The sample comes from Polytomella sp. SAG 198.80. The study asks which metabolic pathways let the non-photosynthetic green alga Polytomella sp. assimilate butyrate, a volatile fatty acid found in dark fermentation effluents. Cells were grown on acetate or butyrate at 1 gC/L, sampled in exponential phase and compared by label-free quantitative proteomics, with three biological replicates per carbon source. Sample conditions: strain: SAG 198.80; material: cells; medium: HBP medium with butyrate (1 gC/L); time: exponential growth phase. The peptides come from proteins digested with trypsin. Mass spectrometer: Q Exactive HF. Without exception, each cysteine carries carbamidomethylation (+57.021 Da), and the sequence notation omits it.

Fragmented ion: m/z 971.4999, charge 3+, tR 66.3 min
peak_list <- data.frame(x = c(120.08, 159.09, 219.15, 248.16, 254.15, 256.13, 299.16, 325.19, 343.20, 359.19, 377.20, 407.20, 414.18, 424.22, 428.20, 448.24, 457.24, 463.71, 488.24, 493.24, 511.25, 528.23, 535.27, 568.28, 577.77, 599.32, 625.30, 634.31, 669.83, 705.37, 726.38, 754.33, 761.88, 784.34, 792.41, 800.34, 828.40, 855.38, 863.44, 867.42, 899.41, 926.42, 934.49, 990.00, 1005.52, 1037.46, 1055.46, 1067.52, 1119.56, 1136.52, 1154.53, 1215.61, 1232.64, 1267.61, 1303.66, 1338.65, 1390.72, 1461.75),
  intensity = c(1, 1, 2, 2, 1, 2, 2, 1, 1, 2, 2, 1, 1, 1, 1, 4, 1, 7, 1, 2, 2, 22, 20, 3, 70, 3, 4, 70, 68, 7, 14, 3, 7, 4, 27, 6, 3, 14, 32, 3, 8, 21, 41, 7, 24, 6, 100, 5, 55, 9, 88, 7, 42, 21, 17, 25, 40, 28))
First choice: SPAPASSADAAEVLALASALNAAASAVSAETK, 95%; or PSAPASSADAAEVLALASALNAAASAVSAETK, 5%
Molecular formula: C123H206N34O47
Calculated monoisotopic mass: 2911.4775 Da
Explained intensity: 67%
Order not shown by the fragments: S1-A3, P4-A5, S7-D9, A26-V27, T31-K32
Fragment matches (best match):
  248.16 y2
  377.20 y3
  448.24 y4
  535.27 y5
  705.37 y7
  792.41 y8
  863.44 y9
  934.49 y10
  1005.52 y11
  1119.56 y12
  1232.64 y13
  1303.66 y14
  1390.72 y15
  1461.75 y16
  256.13 b3
  424.22 b5
  511.25 b6
  784.34 b9
  855.38 b10
  926.42 b11
  1055.46 b12
  1154.53 b13
  1267.61 b14
  1338.65 b15
  359.19 y3-H2O
  1215.61 y13-NH3
  493.24 b6-H2O
  1037.46 b12-H2O
  1136.52 b13-H2O
  343.20 int ALAS